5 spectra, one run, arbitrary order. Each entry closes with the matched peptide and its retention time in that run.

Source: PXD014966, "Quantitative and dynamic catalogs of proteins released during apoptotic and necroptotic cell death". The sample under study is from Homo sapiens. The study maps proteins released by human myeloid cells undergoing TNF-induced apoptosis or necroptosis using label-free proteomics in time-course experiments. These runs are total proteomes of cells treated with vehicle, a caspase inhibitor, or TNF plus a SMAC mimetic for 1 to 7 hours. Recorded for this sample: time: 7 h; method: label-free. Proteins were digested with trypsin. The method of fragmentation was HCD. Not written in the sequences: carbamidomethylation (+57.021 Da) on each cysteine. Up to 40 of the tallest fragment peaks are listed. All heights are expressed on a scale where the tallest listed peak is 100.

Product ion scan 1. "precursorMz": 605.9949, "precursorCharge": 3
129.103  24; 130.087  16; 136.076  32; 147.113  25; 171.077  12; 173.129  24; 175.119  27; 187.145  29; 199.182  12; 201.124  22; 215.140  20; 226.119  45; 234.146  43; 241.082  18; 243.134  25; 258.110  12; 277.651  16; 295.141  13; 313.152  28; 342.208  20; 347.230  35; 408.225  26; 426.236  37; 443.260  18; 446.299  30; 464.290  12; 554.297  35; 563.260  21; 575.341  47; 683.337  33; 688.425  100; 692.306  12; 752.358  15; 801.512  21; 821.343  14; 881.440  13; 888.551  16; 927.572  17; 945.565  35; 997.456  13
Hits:
1) PQSIQESTGSIIEVLSK (0.99)
Peak assignments: y6 at 688.43; y5 at 575.34; b2 at 226.12; y2 at 234.15; b4 at 426.24; b5 at 554.30; y3 at 347.23; y9 at 945.57; b6 at 683.34; y4 at 446.30; b3 at 313.15; b4-H2O at 408.23; y1 at 147.11; internal IE at 243.13; y1-H2O at 129.10; internal SI-CO at 173.13; internal SI at 201.12; y7 at 801.51; y4-NH3 2+ at 215.14; y8 at 888.55; y1-NH3 at 130.09; b7-H2O at 752.36; b3-H2O at 295.14; b10-H2O at 997.46; internal QE at 258.11
Recorded at 88.2 min

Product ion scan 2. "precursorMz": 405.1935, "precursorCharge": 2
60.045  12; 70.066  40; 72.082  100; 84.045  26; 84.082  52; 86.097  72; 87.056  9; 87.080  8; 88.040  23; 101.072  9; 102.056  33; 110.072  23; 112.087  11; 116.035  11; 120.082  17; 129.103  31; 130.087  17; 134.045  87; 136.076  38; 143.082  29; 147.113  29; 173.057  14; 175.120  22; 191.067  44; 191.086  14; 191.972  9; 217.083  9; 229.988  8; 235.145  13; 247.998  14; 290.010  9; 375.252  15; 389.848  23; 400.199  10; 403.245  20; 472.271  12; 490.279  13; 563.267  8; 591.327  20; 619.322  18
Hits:
1) RFVSEGD (0.95)
Peak assignments: V immonium at 72.08; y1 at 134.05; y2 at 191.07; E immonium at 102.06; E-H2O immonium at 84.05; D immonium at 88.04; a5 at 591.33; b3 at 403.25; b5 at 619.32; F immonium at 120.08; a3 at 375.25; y2-H2O at 173.06; b4 at 490.28; S immonium at 60.05; b4-H2O at 472.27; y1-H2O at 116.04; R-NH3 immonium at 112.09
Recorded at 18.4 min

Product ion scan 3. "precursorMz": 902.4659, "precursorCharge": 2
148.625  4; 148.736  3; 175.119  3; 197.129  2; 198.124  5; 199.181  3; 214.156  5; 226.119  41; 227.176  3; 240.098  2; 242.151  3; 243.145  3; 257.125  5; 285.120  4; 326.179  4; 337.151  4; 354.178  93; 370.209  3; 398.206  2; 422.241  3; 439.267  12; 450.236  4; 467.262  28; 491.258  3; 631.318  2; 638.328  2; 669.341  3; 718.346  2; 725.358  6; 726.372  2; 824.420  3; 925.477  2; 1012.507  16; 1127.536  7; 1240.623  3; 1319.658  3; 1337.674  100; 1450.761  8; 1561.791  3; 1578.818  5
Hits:
1) PQQIPIDSTVSFGASTR (0.99)
Peak assignments: y13 at 1337.67; b3 at 354.18; b2 at 226.12; b4 at 467.26; y10 at 1012.51; a4 at 439.27; y14 at 1450.76; y11 at 1127.54; y7 at 725.36; a2 at 198.12; internal QI-CO at 214.16; y15 at 1578.82; internal QQ at 257.13; b3-NH3 at 337.15; b4-NH3 at 450.24; y12 at 1240.62; y13-H2O at 1319.66; y1 at 175.12; y5 at 491.26; y13 2+ at 669.34; y15-NH3 at 1561.79; internal QI at 242.15; internal QQI at 370.21; y8 at 824.42; y9 at 925.48; y6 at 638.33
Recorded at 70.5 min

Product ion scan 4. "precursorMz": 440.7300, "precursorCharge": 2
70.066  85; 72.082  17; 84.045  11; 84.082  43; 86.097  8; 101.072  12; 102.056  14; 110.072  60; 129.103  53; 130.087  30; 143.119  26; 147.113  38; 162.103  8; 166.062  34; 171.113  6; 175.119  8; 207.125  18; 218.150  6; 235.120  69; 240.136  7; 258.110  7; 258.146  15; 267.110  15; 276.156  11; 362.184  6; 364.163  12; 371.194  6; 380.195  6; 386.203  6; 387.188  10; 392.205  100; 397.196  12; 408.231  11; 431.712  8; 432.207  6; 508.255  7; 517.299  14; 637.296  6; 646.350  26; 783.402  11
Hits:
1) PHEIQEK (0.98)
Peak assignments: y6 2+ at 392.21; P immonium at 70.07; b2 at 235.12; H immonium at 110.07; y1-H2O at 129.10; K-NH3 immonium at 84.08; y1 at 147.11; y1-NH3 at 130.09; a2 at 207.13; internal HE at 267.11; y2-H2O at 258.15; y4 at 517.30; E immonium at 102.06; Q immonium at 101.07; b3 at 364.16; y6 at 783.40; E-H2O immonium at 84.05; y2 at 276.16; y3-NH3 at 387.19; L/I immonium at 86.10; internal QE at 258.11; internal HEIQ at 508.26; internal HEI at 380.20; y3-H2O at 386.20; internal HEI-H2O at 362.18; internal EIQ at 371.19
Recorded at 9.1 min

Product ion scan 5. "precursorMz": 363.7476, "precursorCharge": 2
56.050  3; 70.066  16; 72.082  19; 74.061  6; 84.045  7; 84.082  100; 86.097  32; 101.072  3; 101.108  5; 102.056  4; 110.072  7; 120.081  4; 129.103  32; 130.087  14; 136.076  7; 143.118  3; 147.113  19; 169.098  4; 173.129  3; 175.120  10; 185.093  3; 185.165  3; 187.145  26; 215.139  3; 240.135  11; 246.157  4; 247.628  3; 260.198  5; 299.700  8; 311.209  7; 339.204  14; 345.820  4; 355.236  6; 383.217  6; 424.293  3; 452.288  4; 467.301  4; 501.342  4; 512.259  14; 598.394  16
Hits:
1) KPAAVLK (0.85)
2) anything else (0.15)
Peak assignments: K-NH3 immonium at 84.08; L/I immonium at 86.10; y1-H2O at 129.10; V immonium at 72.08; y1 at 147.11; y6 at 598.39; P immonium at 70.07; internal PAAV at 339.20; y1-NH3 at 130.09; internal PAA at 240.14; y6 2+ at 299.70; prec-NH3 2+ at 355.24; y2 at 260.20; a1 at 101.11; internal PAAVL at 452.29; y5 at 501.34; b5 at 467.30
Recorded at 14.1 min